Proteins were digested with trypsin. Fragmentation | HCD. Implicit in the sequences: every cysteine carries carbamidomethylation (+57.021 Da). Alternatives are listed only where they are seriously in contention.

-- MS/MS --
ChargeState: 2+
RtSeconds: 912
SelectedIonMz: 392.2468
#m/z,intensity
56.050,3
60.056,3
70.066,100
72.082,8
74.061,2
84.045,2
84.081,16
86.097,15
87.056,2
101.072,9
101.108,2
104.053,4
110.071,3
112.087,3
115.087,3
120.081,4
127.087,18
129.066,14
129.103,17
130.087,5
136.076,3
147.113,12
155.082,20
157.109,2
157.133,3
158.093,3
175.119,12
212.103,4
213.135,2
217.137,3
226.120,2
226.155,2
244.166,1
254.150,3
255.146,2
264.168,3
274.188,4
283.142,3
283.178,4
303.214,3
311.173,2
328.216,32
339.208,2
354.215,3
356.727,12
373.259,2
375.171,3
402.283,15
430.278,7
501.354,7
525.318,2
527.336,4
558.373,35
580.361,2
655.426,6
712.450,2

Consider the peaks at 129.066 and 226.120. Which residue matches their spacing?
The gap is 97.054, which matches proline (P), residue mass 97.053.

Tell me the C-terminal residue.
Lysine, i.e. K.

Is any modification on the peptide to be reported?
Modifications to report: none.

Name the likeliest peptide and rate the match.
AGPGVVRK - 99%

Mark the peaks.
* 70.066 = P immonium
* 558.373 = y5
* 328.216 = y6++
* 155.082 = int GP
* 127.087 = int GP-CO
* 129.103 = y1-H2O
* 84.081 = K-NH3 immonium
* 402.283 = y3
* 129.066 = b2
* 356.727 = y7++
* 147.113 = y1
* 101.072 = a2
* 72.082 = V immonium
* 501.354 = y4
* 655.426 = y6
* 130.087 = y1-NH3
* 212.103 = int GPG
* 254.150 = int PGV
* 303.214 = y2
* 283.142 = b4
* 112.087 = R-NH3 immonium
* 255.146 = a4
* 226.120 = b3
* 101.108 = K immonium
* 311.173 = int GPGV
* 712.450 = y7

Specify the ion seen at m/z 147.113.
The ion at m/z 147.113 is y1, corresponding to the last residue (K), charge 1+.

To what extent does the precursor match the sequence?
The m/z should be 392.2454 in theory, so the error is +3.5 ppm.

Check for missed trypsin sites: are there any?
It contains 1, located after R7.